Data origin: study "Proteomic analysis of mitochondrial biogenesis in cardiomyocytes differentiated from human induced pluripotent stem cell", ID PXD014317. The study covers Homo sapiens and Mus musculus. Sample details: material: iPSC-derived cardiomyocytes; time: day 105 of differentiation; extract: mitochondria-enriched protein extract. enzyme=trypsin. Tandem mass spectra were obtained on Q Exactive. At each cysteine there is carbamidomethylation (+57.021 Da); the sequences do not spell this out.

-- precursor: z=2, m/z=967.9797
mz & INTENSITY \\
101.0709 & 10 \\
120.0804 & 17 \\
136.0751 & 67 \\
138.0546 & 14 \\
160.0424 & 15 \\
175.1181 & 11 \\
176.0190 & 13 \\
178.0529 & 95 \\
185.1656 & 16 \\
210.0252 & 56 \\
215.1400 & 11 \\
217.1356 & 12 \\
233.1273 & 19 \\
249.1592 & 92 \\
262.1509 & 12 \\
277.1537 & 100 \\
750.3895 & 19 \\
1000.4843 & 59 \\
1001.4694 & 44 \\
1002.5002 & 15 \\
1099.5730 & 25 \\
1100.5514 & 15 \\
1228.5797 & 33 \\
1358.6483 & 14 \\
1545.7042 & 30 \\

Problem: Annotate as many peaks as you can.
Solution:
y1 +R 175.1181
y2 +S 262.1509
y6 750.3895
y8 +SY 1000.4843
y10 +EV 1228.5797
y13 +STE 1545.7042
b2 +YL 277.1537
a2 249.1592
Q immonium 101.0709
F immonium 120.0804
Y immonium 136.0751

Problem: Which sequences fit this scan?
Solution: YLISTEEVSYFNVQSR
Confidence: 0.99

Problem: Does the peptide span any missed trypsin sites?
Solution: No missed sites.

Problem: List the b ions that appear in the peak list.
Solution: b2.